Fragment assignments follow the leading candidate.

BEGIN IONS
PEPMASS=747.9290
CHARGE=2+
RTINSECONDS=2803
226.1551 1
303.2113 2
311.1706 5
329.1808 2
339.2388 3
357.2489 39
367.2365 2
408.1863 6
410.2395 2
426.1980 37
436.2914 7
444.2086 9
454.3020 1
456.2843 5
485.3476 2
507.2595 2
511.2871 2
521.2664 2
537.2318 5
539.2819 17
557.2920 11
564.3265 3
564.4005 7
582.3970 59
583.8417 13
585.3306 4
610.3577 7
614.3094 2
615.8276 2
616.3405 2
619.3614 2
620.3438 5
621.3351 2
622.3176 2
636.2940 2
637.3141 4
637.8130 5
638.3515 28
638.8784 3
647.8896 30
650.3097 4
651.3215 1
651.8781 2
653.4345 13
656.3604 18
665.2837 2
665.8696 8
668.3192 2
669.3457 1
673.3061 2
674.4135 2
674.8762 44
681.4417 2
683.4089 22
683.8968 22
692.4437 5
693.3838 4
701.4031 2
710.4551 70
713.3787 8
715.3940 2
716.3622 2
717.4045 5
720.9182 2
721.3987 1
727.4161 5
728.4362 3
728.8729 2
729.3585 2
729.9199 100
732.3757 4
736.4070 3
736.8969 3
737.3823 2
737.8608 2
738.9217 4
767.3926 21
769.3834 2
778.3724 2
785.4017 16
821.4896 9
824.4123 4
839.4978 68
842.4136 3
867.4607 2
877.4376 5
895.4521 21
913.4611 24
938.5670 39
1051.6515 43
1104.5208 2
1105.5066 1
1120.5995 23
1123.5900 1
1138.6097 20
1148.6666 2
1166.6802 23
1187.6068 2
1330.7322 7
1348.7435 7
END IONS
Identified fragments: 357.25 y3 +PLK; 485.35 y4 +K; 582.40 y5 +P; 653.43 y6 +A; 710.46 y7 +G; 839.50 y8 +E; 938.57 y9 +V; 1051.65 y10 +L; 1166.68 y11 +D; 583.84 y11(2+); 647.89 y12(2+) +K; 683.41 y13(2+) +A; 329.18 b3 +EAK; 444.21 b4 +D; 557.29 b5 +L; 656.36 b6 +V; 785.40 b7 +E; 913.46 b9 +GA; 1138.61 b11 +PK; 1348.74 b13 +PL; 674.88 b13(2+); 339.24 y3-H2O; 821.49 y8-H2O; 1148.67 y11-H2O; 638.88 y12-H2O(2+); 311.17 b3-H2O; 426.20 b4-H2O; 539.28 b5-H2O; 638.35 b6-H2O; 767.39 b7-H2O; 824.41 b8-H2O; 895.45 b9-H2O; 1120.60 b11-H2O; 1330.73 b13-H2O; 665.87 b13-H2O(2+); 738.92 p-H2O(2+); 226.16 internal-PK; 436.29 internal-PKPL; 456.28 internal-KDLV
Putative peptide: EAKDLVEGAPKPLK (0.50); EAKDLVEGAPKPIK (0.50)
Mass alone cannot separate the I and L versions.

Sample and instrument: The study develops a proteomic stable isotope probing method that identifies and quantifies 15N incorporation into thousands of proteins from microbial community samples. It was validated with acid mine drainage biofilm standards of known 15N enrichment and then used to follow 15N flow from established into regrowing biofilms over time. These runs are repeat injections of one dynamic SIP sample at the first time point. Enzyme used for proteolysis: trypsin. The measurements used LTQ Orbitrap Velos as the mass spectrometer and CID for fragmentation.